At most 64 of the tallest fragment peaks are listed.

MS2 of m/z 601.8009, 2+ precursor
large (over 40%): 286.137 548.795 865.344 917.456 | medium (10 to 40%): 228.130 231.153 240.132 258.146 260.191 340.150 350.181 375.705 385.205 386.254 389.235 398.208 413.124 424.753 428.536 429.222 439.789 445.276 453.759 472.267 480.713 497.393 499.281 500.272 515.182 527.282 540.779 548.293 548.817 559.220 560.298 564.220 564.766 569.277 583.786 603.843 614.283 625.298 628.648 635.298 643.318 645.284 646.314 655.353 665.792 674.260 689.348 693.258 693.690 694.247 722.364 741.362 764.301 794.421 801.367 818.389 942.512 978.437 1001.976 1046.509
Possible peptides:
1. (cam)-VEVEEDGQLK (fairly high, 85%)
Modified residues: carbamidomethylation on the N-terminus
Molecular formula: C50H83N13O21
Error: +3.8 ppm
Intensity explained: 27%
Order not shown by the fragments: G7-K10
Annotated peaks: 445.276 = y4+, 560.298 = y5+, 689.348 = y6+, 818.389 = y7+, 917.456 = y8+, 1046.509 = y9+, 286.137 = b2+, 385.205 = b3+, 801.367 = y7-NH3+, 258.146 = a2+

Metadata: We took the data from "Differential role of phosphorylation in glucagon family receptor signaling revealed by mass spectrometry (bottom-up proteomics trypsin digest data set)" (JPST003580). Biological source: Homo sapiens. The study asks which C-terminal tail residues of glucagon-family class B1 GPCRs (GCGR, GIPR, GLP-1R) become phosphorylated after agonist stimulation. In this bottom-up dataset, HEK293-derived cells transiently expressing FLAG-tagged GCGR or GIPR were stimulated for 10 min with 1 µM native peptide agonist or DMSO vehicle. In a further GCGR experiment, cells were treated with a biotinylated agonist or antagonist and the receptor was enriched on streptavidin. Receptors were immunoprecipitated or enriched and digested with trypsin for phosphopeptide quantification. Proteolytic enzyme: trypsin.